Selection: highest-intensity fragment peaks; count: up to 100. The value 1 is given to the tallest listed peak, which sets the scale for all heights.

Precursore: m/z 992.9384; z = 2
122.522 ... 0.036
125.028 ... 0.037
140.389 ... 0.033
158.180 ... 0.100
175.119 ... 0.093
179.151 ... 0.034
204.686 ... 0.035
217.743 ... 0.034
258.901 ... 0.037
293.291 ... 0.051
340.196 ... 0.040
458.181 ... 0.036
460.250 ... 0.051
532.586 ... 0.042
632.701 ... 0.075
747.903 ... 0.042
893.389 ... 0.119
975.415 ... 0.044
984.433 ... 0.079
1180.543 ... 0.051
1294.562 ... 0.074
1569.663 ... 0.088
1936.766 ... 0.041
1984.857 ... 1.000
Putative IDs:
1. LGGGMGSMNSVTGGMGMGLDR - 0.90
Mods: none; Chemical formula: C77H133N25O28S4; Calculated monoisotopic mass: 1983.8635 Da; Precursor error: -0.6 ppm; Bonds covered: 6 of 20; Residues whose order the peaks leave open: L1-M5, G6-M8, S10-T12, G13-M17, G18-D20
Peak annotations: 1984.857 -> parent, 893.389 -> y9, 175.119 -> y1, 1569.663 -> y16, 984.433 -> parent-NH3(2+), 1294.562 -> y13, 460.250 -> y4, 1180.543 -> y12

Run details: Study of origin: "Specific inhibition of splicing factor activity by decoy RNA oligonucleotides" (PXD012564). Derived from Homo sapiens. Digestion enzyme: trypsin. Spectra from Q Exactive. These are deconvoluted peaks, so an ion of higher charge, the precursor included, can appear at its 1+ m/z.